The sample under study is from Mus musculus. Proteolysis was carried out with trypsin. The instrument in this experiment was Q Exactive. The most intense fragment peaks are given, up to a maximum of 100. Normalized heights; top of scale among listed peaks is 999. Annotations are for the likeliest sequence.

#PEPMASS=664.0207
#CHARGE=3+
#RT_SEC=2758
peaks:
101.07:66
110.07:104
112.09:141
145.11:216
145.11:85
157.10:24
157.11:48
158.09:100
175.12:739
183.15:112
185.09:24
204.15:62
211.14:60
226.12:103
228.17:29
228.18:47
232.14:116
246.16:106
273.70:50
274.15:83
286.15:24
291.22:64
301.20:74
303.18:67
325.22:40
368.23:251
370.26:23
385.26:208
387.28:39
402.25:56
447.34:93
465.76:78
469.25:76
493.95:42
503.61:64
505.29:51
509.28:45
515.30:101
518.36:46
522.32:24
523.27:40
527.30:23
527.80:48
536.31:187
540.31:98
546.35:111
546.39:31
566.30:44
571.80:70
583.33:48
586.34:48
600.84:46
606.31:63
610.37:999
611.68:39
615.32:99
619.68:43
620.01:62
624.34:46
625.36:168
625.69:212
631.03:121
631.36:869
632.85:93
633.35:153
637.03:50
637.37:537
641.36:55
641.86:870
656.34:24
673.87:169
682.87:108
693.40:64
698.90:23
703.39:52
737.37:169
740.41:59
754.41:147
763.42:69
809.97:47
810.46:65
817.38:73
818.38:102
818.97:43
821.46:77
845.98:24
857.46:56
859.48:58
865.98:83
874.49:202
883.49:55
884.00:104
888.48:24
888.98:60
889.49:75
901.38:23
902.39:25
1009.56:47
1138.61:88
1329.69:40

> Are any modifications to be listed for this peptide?
Yes. What should be reported: an iTRAQ 4-plex tag on the N-terminus, an iTRAQ 4-plex tag on K2 and phosphorylation on T9.

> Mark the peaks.
175.12 = y1; 385.26 = y3; 610.37 = y5; 274.15 = b1; 546.35 = b2; 536.31 = b7²⁺; 157.11 = y1-H2O; 158.09 = y1-NH3; 368.23 = y3-NH3; 693.40 = y6-H3PO4; 821.46 = y7-H3PO4; 673.87 = y12-H3PO4²⁺; 809.97 = y13-H3PO4²⁺; 527.30 = b7-H2O²⁺; 527.80 = b7-NH3²⁺; 641.86 = b9-H3PO4²⁺; 754.41 = b11-H3PO4²⁺; 859.48 = b13-H3PO4²⁺; 246.16 = a1; 518.36 = a2; 631.36 = precursor-H3PO4³⁺; 183.15 = int(PL-CO); 211.14 = int(PL); 226.12 = int(PQ); 370.26 = int(K[+144.1021]P); 101.07 = immonium Q; 112.09 = immonium R-NH3; 145.11 = intact tag; 810.46 = y13-H3PO4²⁺ iso1

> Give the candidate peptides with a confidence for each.
[+144.1021]-EK[+144.1021]PQSGRQT[+79.9663]PQPLR
Conf.: near certain, 99%

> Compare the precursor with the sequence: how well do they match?
A theoretical m/z of 664.0206 puts the error at +0.1 ppm.

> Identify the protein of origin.
Rho GTPase-activating protein 21 (Arhgap21, Q6DFV3), residues 733 to 746.